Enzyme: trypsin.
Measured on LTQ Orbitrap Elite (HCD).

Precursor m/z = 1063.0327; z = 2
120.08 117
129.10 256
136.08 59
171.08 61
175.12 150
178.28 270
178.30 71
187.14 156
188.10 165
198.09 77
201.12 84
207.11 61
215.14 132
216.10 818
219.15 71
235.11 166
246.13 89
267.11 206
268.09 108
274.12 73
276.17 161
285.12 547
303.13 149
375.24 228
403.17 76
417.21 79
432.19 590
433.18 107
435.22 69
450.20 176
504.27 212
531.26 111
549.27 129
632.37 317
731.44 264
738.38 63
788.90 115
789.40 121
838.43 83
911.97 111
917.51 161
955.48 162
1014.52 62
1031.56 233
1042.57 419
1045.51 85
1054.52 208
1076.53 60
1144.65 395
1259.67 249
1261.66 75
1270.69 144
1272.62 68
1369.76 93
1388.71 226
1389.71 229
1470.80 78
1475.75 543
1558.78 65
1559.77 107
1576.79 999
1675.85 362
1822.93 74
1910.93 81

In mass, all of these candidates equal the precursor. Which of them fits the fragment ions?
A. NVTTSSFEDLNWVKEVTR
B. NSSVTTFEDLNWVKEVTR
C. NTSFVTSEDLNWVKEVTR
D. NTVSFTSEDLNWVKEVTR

The answer is NTSFVTSEDLNWVKEVTR, option C. The number of matched b and y ions is 11 for A, 11 for B, 24 for C and 18 for D.

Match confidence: 99%
Peaks accounted for:
* 1576.79 = y13
* 216.10 = b2
* 432.19 = b4-18
* 285.12 = b3-18
* 1475.75 = y12
* 1144.65 = y9
* 1675.85 = y14
* 632.37 = y5
* 731.44 = y6
* 1259.67 = y10
* 1031.56 = y8
* 1389.71 = y11 13C
* 375.24 = y3
* 1388.71 = y11
* 504.27 = y4
* 1054.52 = parent-17^2
* 450.20 = b4
* 235.11 = internal SF
* 188.10 = a2
* 955.48 = y16^2
* 917.51 = y7
* 276.17 = y2
* 175.12 = y1
* 303.13 = b3
* 549.27 = b5
* 789.40 = y13^2 13C
* 120.08 = imm(F)
* 788.90 = y13^2
* 531.26 = b5-18
* 911.97 = y15^2
* 1559.77 = y13-17
* 201.12 = internal VT
* 838.43 = y14^2
* 198.09 = b2-18
* 1822.93 = y15
* 435.22 = internal TSFV
* 1558.78 = y13-18
* 738.38 = y12^2
* 1014.52 = y8-17
* 207.11 = internal SF-28